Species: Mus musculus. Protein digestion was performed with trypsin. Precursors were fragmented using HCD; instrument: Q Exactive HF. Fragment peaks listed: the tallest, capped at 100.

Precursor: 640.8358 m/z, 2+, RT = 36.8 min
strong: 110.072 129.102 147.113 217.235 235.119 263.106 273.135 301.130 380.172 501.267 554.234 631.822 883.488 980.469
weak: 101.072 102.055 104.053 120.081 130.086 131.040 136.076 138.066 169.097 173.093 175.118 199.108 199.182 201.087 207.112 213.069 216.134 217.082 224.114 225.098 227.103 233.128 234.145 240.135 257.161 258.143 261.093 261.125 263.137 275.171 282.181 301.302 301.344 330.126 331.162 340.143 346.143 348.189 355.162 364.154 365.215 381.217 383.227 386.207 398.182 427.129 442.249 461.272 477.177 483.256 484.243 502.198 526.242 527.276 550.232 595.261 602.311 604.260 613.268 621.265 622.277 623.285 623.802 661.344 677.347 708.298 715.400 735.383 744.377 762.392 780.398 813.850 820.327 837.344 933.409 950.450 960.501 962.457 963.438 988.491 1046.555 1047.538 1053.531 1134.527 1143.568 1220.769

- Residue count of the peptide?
  Residue count: 11.

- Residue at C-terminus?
  That is lysine (K).

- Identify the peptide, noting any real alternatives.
  HPYPALTPEQK, probability 0.99

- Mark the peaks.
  {"y1+": 147.113, "y2+": 275.171, "y4+": 501.267, "y5+": 602.311, "y6+": 715.400, "y8+": 883.488, "y8++": 442.249, "y9+": 1046.555, "b2+": 235.119, "b3+": 398.182, "b7+": 780.398, "y1-H2O+": 129.102, "y1-NH3+": 130.086, "y2-H2O+": 257.161, "y2-NH3+": 258.143, "y3-H2O+": 386.207, "y4-H2O+": 483.256, "y4-NH3+": 484.243, "b3-H2O+": 380.172, "b6-H2O+": 661.344, "b7-H2O+": 762.392, "b9-H2O+": 988.491, "prec-H2O++": 631.822, "internal-PA": 169.097, "internal-TP": 199.108, "internal-PE": 227.103, "internal-PY-CO": 233.128, "internal-PY": 261.125, "internal-PAL": 282.181, "internal-PEQ": 355.162, "internal-PALT": 383.227, "Q immonium": 101.072, "E immonium": 102.055, "H immonium": 110.072, "Y immonium": 136.076}